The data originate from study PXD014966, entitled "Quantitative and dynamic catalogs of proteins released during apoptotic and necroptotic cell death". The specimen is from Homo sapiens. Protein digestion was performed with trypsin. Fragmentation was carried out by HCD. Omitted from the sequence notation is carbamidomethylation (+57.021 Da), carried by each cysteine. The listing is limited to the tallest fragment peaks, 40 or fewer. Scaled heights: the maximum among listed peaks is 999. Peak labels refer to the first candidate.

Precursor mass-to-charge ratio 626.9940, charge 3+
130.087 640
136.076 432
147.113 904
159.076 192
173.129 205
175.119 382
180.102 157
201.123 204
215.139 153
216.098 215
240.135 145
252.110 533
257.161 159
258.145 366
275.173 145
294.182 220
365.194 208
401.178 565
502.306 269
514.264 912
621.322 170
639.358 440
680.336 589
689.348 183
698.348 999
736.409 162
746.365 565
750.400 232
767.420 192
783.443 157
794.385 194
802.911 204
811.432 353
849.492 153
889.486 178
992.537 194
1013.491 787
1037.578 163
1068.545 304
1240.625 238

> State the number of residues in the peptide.
Peptide length = 16 residues.

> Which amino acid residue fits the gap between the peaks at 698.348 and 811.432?
The gap equals 113.084 and corresponds to leucine or isoleucine (L/I), which has a residue mass of 113.084.

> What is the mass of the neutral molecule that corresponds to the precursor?
1877.960 Da; that is (m/z − 1.00728) times 3.

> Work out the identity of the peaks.
  147.113 y1 +K
  275.173 y2 +Q
  502.306 y4 +NI
  639.358 y5 +H
  767.420 y6 +Q
  1068.545 y9 +SDV
  401.178 b3 +RED
  514.264 b4 +L
  698.348 b6 +PS
  811.432 b7 +L
  1013.491 b9 +SD
  1240.625 b11 +VQ
  689.348 b12²⁺ +H
  746.365 b13²⁺ +N
  802.911 b14²⁺ +I
  130.087 y1-NH3
  257.161 y2-H2O
  258.145 y2-NH3
  750.400 y6-NH3
  680.336 b6-H2O
  794.385 b14-NH3²⁺
  783.443 a7
  621.322 parent-NH3³⁺
  173.129 internal SL-CO
  201.123 internal SL
  252.110 internal HN
  365.194 internal VQH

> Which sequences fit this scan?
REDLPSLSDVQHNIQK
Posterior probability: 0.99

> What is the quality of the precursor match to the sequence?
The theoretical m/z is 626.9938, which gives an error of +0.3 ppm.

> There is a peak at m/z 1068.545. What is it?
For m/z 1068.545, the assignment is y9: the last 9 residues (SDVQHNIQK), charge 1+.

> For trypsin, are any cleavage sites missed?
The chain stayed uncut after R1, which makes 1.